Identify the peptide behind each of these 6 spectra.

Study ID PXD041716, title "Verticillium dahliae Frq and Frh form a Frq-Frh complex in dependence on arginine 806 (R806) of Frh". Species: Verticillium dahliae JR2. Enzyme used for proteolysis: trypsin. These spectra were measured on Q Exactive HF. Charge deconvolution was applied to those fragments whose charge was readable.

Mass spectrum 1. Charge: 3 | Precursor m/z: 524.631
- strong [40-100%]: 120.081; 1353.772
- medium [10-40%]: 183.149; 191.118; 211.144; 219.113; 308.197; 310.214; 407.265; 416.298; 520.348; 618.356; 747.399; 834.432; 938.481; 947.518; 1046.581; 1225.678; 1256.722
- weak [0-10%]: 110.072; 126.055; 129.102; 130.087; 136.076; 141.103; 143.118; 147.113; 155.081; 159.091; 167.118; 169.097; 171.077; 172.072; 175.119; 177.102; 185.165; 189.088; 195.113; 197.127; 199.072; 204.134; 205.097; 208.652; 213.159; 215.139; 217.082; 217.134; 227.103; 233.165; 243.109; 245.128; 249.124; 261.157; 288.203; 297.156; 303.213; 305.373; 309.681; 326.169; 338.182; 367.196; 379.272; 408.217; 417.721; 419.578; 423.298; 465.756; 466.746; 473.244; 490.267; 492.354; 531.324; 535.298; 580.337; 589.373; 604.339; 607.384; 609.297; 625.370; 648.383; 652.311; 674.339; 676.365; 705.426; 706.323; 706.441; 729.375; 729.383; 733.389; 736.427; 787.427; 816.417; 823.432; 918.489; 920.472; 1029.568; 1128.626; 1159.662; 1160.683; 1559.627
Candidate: FAPPLVISESDLRK
Conf.: 99%
Formula: C72H118N18O21
Source protein: Ornithine aminotransferase (BJF96_g1823, A0A2J8F4Y4)
Residues whose order the peaks leave open: F1-A2
Ions assigned: [(120.08, "immonium F"), (129.10, "y1-H2O"), (130.09, "y1-NH3"), (141.10, "internal-AP-CO"), (147.11, "y1"), (167.12, "internal-PP-CO"), (169.10, "internal-AP"), (183.15, "internal-PL-CO"), (185.17, "internal-LV-CO"), (189.09, "internal-SE-CO"), (191.12, "a2"), (195.11, "internal-PP"), (199.07, "internal-SE-H2O"), (208.65, "y3 2+"), (211.14, "internal-PL"), (213.16, "internal-LV"), (217.08, "internal-SE"), (219.11, "b2"), (303.21, "y2"), (308.20, "internal-PPL"), (309.68, "y5 2+"), (310.21, "internal-PLV"), (407.27, "internal-PPLV"), (416.30, "y3"), (417.72, "y7 2+"), (419.58, "y11 3+"), (423.30, "internal-PLVI"), (520.35, "internal-PPLVI"), (531.32, "y4"), (580.34, "y10 2+"), (607.38, "internal-PPLVIS"), (618.36, "y5"), (625.37, "b6"), (729.38, "y6-H2O"), (747.40, "y6"), (816.42, "y7-H2O"), (834.43, "y7"), (947.52, "y8"), (1046.58, "y9"), (1159.66, "y10"), (1256.72, "y11"), (1353.77, "y12")]

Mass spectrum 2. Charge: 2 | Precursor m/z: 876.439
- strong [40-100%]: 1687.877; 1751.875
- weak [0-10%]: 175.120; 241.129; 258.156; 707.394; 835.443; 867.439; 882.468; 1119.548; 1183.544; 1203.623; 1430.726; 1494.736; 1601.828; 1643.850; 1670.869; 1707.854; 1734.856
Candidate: TRPLTPSEYIQM[+15.9949]SGR
Conf.: 90%
Formula: C74H122N22O25S
Residues whose order the peaks leave open: T1-R2, P3-T5, P6-E8, Y9-G14
Ions assigned: [(175.12, "y1"), (241.13, "b2-NH3"), (258.16, "b2"), (867.44, "precursor-H2O 2+"), (882.47, "b8"), (1119.55, "y10-CH4SO"), (1183.54, "y10"), (1430.73, "y13-CH4SO"), (1494.74, "y13"), (1751.88, "precursor")]

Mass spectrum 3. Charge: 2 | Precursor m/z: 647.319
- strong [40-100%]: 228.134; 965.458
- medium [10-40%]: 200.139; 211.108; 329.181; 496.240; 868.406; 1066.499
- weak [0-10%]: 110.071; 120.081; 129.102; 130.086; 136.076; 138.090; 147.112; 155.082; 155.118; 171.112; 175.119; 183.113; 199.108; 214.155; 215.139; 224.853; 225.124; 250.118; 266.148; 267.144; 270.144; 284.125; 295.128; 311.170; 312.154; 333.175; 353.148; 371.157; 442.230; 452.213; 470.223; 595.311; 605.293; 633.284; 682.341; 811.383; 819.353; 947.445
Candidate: NLTPGESVYGEK
Conf.: 99%
Formula: C56H88N14O21
Source protein: rRNA 2'-O-methyltransferase fibrillarin (BJF96_g9615, A0A2J8FH27)
Residues whose order the peaks leave open: N1-L2, G10-E11
Ions assigned: [(129.10, "y1-H2O"), (130.09, "y1-NH3"), (136.08, "immonium Y"), (147.11, "y1"), (155.08, "internal-PG"), (171.11, "internal-TP-CO"), (199.11, "internal-TP"), (200.14, "a2"), (211.11, "b2-NH3"), (215.14, "internal-LT"), (228.13, "b2"), (284.13, "internal-PGE"), (311.17, "b3-H2O"), (312.15, "b3-NH3"), (329.18, "b3"), (333.18, "y3"), (371.16, "internal-PGES"), (470.22, "internal-PGESV"), (496.24, "y4"), (595.31, "y5"), (633.28, "internal-PGESVY"), (682.34, "y6"), (811.38, "y7"), (868.41, "y8"), (947.45, "y9-H2O"), (965.46, "y9"), (1066.50, "y10")]

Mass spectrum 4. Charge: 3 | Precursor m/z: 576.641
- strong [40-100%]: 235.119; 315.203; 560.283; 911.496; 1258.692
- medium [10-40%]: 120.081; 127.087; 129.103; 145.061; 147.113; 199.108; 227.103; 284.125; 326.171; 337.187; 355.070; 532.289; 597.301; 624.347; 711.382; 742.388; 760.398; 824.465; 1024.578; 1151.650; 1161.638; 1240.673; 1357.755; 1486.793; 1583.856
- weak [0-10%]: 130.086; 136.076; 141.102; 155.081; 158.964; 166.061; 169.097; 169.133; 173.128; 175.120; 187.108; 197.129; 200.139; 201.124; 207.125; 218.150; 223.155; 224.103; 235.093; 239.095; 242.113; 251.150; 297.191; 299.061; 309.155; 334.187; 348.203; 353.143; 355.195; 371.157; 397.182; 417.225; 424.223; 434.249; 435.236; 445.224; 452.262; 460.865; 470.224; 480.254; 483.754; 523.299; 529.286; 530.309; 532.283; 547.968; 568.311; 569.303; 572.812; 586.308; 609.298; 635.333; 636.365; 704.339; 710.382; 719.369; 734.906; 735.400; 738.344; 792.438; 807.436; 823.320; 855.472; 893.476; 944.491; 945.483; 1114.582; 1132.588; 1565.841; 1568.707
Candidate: SGPEVPHISLSTAHPAK
Conf.: 99%
Formula: C76H122N22O24
Residues whose order the peaks leave open: S1-G2
Ions assigned: [(127.09, "internal-GP-CO"), (129.10, "y1-H2O"), (130.09, "y1-NH3"), (141.10, "internal-PA-CO"), (145.06, "b2"), (147.11, "y1"), (155.08, "internal-GP"), (169.10, "internal-PA"), (169.13, "internal-VP-CO"), (197.13, "internal-VP"), (199.11, "internal-PE-CO"), (200.14, "y2-H2O"), (201.12, "y2-NH3"), (207.13, "internal-PH-CO"), (218.15, "y2"), (223.16, "internal-HI-CO"), (224.10, "b3-H2O"), (227.10, "internal-PE"), (235.12, "internal-PH"), (242.11, "b3"), (251.15, "internal-HI"), (284.13, "internal-GPE"), (297.19, "y3-H2O"), (315.20, "y3"), (326.17, "internal-PEV"), (334.19, "internal-VPH"), (348.20, "internal-PHI"), (353.14, "b4-H2O"), (371.16, "b4"), (397.18, "internal-STAH"), (434.25, "y4-H2O"), (435.24, "y4-NH3"), (452.26, "y4"), (470.22, "b5"), (523.30, "y5"), (560.28, "internal-PEVPH"), (572.81, "y11-NH3 2+"), (624.35, "y6"), (704.34, "b7"), (711.38, "y7"), (734.91, "y14-H2O 2+"), (792.44, "y15 2+"), (807.44, "y8-NH3"), (824.47, "y8"), (911.50, "y9"), (1024.58, "y10"), (1161.64, "y11"), (1240.67, "y12-H2O"), (1258.69, "y12"), (1357.76, "y13"), (1486.79, "y14"), (1565.84, "y15-H2O"), (1583.86, "y15")]

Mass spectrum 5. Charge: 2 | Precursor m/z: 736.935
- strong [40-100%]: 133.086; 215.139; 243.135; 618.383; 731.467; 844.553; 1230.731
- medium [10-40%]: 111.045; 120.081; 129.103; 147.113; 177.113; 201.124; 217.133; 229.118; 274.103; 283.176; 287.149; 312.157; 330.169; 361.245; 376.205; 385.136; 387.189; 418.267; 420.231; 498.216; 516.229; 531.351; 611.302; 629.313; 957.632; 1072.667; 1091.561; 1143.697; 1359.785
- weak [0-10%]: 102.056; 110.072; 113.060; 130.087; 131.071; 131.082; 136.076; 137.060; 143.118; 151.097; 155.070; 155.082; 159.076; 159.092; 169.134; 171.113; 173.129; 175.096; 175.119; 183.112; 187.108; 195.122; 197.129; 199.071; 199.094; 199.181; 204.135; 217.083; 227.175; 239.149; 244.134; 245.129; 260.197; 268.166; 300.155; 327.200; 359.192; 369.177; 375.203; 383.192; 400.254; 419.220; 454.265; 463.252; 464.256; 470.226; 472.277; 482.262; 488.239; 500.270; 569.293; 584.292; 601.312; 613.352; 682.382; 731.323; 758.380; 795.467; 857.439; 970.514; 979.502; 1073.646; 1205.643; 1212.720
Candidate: IESADLILSIGTLK
Conf.: 99%
Formula: C66H117N15O22
Source protein: Pyruvate decarboxylase (BJF96_g10023, A0A2J8D0J1)
Residues whose order the peaks leave open: none
Ions assigned: [(102.06, "immonium E"), (129.10, "y1-H2O"), (130.09, "y1-NH3"), (131.08, "internal-SA-CO"), (143.12, "internal-IG-CO"), (147.11, "y1"), (159.08, "internal-SA"), (171.11, "internal-IG"), (173.13, "internal-LS-CO"), (183.11, "internal-LS-H2O"), (199.07, "internal-ES-H2O"), (199.18, "internal-LI-CO"), (201.12, "internal-LS"), (215.14, "a2"), (217.08, "internal-ES"), (227.18, "internal-LI"), (229.12, "internal-DL"), (243.14, "b2"), (260.20, "y2"), (274.10, "internal-SAD"), (300.16, "internal-ADL"), (312.16, "b3-H2O"), (330.17, "b3"), (359.19, "internal-SIGT"), (361.25, "y3"), (383.19, "b4-H2O"), (387.19, "internal-SADL"), (400.25, "y4-H2O"), (418.27, "y4"), (488.24, "a5"), (498.22, "b5-H2O"), (516.23, "b5"), (531.35, "y5"), (611.30, "b6-H2O"), (618.38, "y6"), (629.31, "b6"), (731.47, "y7"), (844.55, "y8"), (957.63, "y9"), (1072.67, "y10"), (1143.70, "y11"), (1212.72, "y12-H2O"), (1230.73, "y12"), (1359.79, "y13")]

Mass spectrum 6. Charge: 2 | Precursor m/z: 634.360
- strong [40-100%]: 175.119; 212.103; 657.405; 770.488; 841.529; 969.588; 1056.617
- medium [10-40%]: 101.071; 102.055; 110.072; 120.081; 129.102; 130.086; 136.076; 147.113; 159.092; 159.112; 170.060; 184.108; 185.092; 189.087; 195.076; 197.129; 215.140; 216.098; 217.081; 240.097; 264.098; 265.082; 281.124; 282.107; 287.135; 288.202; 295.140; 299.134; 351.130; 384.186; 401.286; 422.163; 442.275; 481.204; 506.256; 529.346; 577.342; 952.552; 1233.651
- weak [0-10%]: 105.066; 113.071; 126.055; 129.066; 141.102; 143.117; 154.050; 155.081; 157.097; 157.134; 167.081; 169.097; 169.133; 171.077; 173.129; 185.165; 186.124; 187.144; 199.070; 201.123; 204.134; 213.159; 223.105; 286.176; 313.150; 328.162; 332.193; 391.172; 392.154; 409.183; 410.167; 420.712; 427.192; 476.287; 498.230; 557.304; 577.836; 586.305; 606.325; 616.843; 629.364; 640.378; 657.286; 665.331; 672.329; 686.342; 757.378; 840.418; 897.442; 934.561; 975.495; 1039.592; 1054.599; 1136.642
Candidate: NPSQALQQILR
Conf.: 99%
Formula: C54H94N18O17
Source protein: YEATS domain-containing protein (BJF96_g7419, A0A2J8EQI1)
Residues whose order the peaks leave open: none
Ions assigned: [(101.07, "immonium Q"), (157.10, "internal-PS-CO"), (167.08, "internal-PS-H2O"), (175.12, "y1"), (184.11, "a2"), (185.09, "internal-PS"), (195.08, "b2-NH3"), (212.10, "b2"), (216.10, "internal-SQ"), (281.12, "b3-H2O"), (282.11, "b3-NH3"), (287.14, "internal-SQA"), (288.20, "y2"), (295.14, "internal-PSQ-H2O"), (299.13, "b3"), (313.15, "internal-PSQ"), (384.19, "internal-PSQA"), (401.29, "y3"), (409.18, "b4-H2O"), (410.17, "b4-NH3"), (427.19, "b4"), (481.20, "b5-NH3"), (498.23, "b5"), (529.35, "y4"), (577.34, "y10 2+"), (640.38, "y5-NH3"), (657.41, "y5"), (770.49, "y6"), (841.53, "y7"), (952.55, "y8-NH3"), (969.59, "y8"), (1039.59, "y9-NH3"), (1056.62, "y9"), (1136.64, "y10-NH3")]